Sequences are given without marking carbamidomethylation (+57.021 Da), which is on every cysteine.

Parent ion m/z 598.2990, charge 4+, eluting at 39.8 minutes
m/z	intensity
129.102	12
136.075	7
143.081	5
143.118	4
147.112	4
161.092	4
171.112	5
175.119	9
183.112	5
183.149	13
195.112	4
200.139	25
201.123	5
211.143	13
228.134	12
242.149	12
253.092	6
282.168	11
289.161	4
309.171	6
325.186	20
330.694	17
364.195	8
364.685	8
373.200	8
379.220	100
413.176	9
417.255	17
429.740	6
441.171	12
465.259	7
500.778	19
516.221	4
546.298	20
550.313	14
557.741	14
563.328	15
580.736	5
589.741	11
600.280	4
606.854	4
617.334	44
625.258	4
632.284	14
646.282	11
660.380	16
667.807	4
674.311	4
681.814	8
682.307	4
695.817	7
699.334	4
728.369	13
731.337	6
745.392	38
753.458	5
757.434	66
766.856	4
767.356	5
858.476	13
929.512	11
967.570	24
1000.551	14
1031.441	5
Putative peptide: STDHPKYSDM(+15.99)IVAAIQAEKNR
Confidence in the match: 0.99
Next best: none in contention
Elemental formula: C101H164N30O35S | Calculated mass: 2389.1696 Da | Share of listed intensity explained: 47% | From protein: Histone H1.0 (H1-0, P07305) | Position in protein: 22-42 | Species: Homo sapiens | Order not fixed by the main ion series: S1-H4, P5-D9
Peak identities:
129.102	12	?
136.075	7	Imm-Y
143.081	5	int. AA
143.118	4	int. VA-CO
147.112	4	?
161.092	4	a2
171.112	5	int. VA
175.119	9	y1
183.112	5	?
183.149	13	?
195.112	4	?
200.139	25	?
201.123	5	?
211.143	13	?
228.134	12	?
242.149	12	int. IQ
253.092	6	int. DH
282.168	11	?
289.161	4	y2
309.171	6	y5^2
325.186	20	?
330.694	17	?
364.195	8	y6-H2O^2
364.685	8	y6-NH3^2
373.200	8	y6^2
379.220	100	?
413.176	9	a4
417.255	17	y3
429.740	6	y7^2
441.171	12	b4
465.259	7	y8^2
500.778	19	y9^2
516.221	4	b9^2
546.298	20	y4
550.313	14	y10^2
557.741	14	?
563.328	15	?
580.736	5	b10-H2O^2
589.741	11	b10^2
600.280	4	?
606.854	4	y11^2
617.334	44	y5
625.258	4	?
632.284	14	?
646.282	11	b11^2
660.380	16	?
667.807	4	?
674.311	4	?
681.814	8	?
682.307	4	?
695.817	7	b12^2
699.334	4	?
728.369	13	y6-NH3
731.337	6	b13^2
745.392	38	y6
753.458	5	?
757.434	66	?
766.856	4	b14^2
767.356	5	b14^2 13C
858.476	13	y7
929.512	11	y8
967.570	24	?
1000.551	14	y9
1031.441	5	b9

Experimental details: This sample is of Homo sapiens origin. Recorded for this sample: clinical group: histologically normal; time: fetal; material: testis; extract: basic reversed-phase peptide fractionation; method: basic reversed-phase fractionation, LTQ Orbitrap Elite; fraction: 12. Proteolysis: trypsin. Fragmentation: HCD.